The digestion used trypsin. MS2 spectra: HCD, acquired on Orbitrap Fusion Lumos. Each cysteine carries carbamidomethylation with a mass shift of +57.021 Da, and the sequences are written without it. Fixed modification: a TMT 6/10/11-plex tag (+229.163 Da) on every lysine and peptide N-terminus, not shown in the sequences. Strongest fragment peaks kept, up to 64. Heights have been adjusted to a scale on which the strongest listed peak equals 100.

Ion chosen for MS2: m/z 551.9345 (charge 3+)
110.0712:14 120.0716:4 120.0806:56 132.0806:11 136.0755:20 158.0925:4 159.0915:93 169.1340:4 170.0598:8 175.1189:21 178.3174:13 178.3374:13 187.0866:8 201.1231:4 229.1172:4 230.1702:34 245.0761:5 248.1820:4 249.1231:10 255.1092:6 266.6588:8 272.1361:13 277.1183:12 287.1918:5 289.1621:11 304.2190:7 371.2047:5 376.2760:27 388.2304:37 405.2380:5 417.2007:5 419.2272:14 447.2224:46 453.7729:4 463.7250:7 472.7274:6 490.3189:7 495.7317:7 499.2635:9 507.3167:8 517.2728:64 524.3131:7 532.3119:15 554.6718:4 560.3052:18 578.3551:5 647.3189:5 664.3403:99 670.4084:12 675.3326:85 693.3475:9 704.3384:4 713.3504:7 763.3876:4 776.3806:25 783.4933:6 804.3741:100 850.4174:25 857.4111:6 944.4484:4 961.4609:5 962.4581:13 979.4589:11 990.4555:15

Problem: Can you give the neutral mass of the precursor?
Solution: 1652.782 Da, i.e. (m/z − 1.00728) × 3.

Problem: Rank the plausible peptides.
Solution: GCIDEWFEVNR
Reliability: 99%

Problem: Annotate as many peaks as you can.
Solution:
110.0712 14 n/a
120.0716 4 n/a
120.0806 56 imm(F)
132.0806 11 n/a
136.0755 20 n/a
158.0925 4 y1-NH3
159.0915 93 imm(W)
169.1340 4 n/a
170.0598 8 n/a
175.1189 21 y1
178.3174 13 n/a
178.3374 13 n/a
187.0866 8 n/a
201.1231 4 int(ID-CO)
229.1172 4 int(ID)
230.1702 34 cleaved tag
245.0761 5 int(DE)
248.1820 4 n/a
249.1231 10 int(FE-CO)
255.1092 6 n/a
266.6588 8 n/a
272.1361 13 y2-NH3
277.1183 12 int(FE)
287.1918 5 b1
289.1621 11 y2
304.2190 7 n/a
371.2047 5 y3-NH3
376.2760 27 n/a
388.2304 37 y3
405.2380 5 n/a
417.2007 5 y6-NH3 2+
419.2272 14 a2
447.2224 46 b2
453.7729 4 n/a
463.7250 7 n/a
472.7274 6 n/a
490.3189 7 n/a
495.7317 7 n/a
499.2635 9 y4-H2O
507.3167 8 n/a
517.2728 64 y4
524.3131 7 n/a
532.3119 15 a3
554.6718 4 n/a
560.3052 18 b3
578.3551 5 n/a
647.3189 5 y5-NH3
664.3403 99 y5
670.4084 12 n/a
675.3326 85 b4
693.3475 9 n/a
704.3384 4 n/a
713.3504 7 n/a
763.3876 4 n/a
776.3806 25 a5
783.4933 6 n/a
804.3741 100 b5
850.4174 25 y6
857.4111 6 n/a
944.4484 4 n/a
961.4609 5 y7-H2O
962.4581 13 a6
979.4589 11 y7
990.4555 15 b6

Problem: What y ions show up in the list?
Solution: y1, y2, y3, y4, y5, y6 and y7.

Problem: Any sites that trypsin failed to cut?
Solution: Zero missed sites.